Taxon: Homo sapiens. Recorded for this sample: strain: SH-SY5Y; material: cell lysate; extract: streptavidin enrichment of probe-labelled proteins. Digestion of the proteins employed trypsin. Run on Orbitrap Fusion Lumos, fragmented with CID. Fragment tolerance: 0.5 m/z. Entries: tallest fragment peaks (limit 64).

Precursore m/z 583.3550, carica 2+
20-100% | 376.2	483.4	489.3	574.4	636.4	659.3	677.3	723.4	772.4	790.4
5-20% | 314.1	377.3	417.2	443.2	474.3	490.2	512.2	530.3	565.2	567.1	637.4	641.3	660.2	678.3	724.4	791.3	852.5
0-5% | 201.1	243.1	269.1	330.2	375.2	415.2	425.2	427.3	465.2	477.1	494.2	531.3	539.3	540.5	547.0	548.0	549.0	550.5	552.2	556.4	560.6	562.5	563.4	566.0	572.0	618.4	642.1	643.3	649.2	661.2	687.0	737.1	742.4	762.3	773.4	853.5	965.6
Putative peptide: SLLESFLK(+229.16)
Est. probability: 99%
Elemental formula: C52[13C]4H93N10[15N]O15; Calculated mass: 1164.6957 Da; Precursor mass error: -0.2 ppm; Cleavages seen: 6 of 7; Source protein: Sorting nexin-19 (SNX19, Q92543); Species: Homo sapiens; Residues the ladder does not order: S1-L2
Ion assignments:
m/z 376.2: y1
m/z 489.3: y2
m/z 790.4: b7
m/z 677.3: b6
m/z 723.4: y4
m/z 483.4: y6++
m/z 574.4: precursor-H2O++
m/z 659.3: b6-H2O
m/z 636.4: y3
m/z 772.4: b7-H2O
m/z 852.5: y5
m/z 530.3: b5
m/z 490.2: y2 isotope
m/z 443.2: b4
m/z 678.3: b6 isotope
m/z 314.1: b3
m/z 377.3: y1 isotope
m/z 791.3: b7 isotope
m/z 724.4: y4 isotope
m/z 660.2: b6-H2O isotope
m/z 637.4: y3 isotope
m/z 512.2: b5-H2O
m/z 853.5: y5 isotope
m/z 425.2: b4-H2O
m/z 201.1: b2
m/z 773.4: b7-H2O isotope
m/z 531.3: b5 isotope
m/z 618.4: y3-H2O
m/z 965.6: y6
m/z 415.2: a4